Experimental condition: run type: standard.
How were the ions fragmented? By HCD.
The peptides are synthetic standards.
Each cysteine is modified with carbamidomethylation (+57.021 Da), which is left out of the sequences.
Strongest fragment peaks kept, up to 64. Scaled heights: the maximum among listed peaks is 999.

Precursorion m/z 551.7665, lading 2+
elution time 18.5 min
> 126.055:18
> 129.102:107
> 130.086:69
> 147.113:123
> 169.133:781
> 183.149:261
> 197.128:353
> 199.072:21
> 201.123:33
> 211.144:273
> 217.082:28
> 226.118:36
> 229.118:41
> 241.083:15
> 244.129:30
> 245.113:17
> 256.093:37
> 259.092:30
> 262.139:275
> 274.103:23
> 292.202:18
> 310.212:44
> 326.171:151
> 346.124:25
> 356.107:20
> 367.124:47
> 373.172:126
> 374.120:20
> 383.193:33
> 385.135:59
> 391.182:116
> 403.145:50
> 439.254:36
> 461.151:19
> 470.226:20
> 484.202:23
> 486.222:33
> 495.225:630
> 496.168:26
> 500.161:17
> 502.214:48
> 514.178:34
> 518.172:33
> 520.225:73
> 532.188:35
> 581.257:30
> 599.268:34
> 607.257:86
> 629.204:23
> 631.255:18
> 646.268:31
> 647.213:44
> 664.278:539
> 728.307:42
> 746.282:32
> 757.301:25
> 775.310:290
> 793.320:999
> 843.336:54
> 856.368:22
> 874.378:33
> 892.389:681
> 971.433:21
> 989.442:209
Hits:
  LPVEGSEEDK (prob. 0.99)
Modifications: none
Elemental formula: C46H75N11O20
Monoisotopic mass: 1101.5190 Da
Mass error: -0.5 ppm
Bond coverage: 9 of 9
Assigned peaks:
129.102 y1-H2O+
130.086 y1-NH3+
147.113 y1+
169.133 internal PV-CO
183.149 a2+
197.128 internal PV
199.072 internal SE-H2O
201.123 internal VE-CO
211.144 b2+
217.082 internal SE
229.118 internal VE
241.083 internal EE-H2O
244.129 y2-H2O+
245.113 y2-NH3+
256.093 internal EGS-H2O
259.092 internal EE
262.139 y2+
274.103 internal EGS
292.202 b3-H2O+
310.212 b3+
326.171 internal PVE
346.124 internal SEE
356.107 internal EED-H2O
373.172 y3-H2O+
374.120 internal EED
383.193 internal PVEG
391.182 y3+
403.145 internal EGSE
439.254 b4+
461.151 internal SEED
470.226 internal PVEGS
486.222 y9-H2O++
495.225 y9++
502.214 y4-H2O+
520.225 y4+
599.268 internal PVEGSE
607.257 y5+
646.268 y6-H2O+
664.278 y6+
775.310 y7-H2O+
793.320 y7+
874.378 y8-H2O+
892.389 y8+
971.433 y9-H2O+
989.442 y9+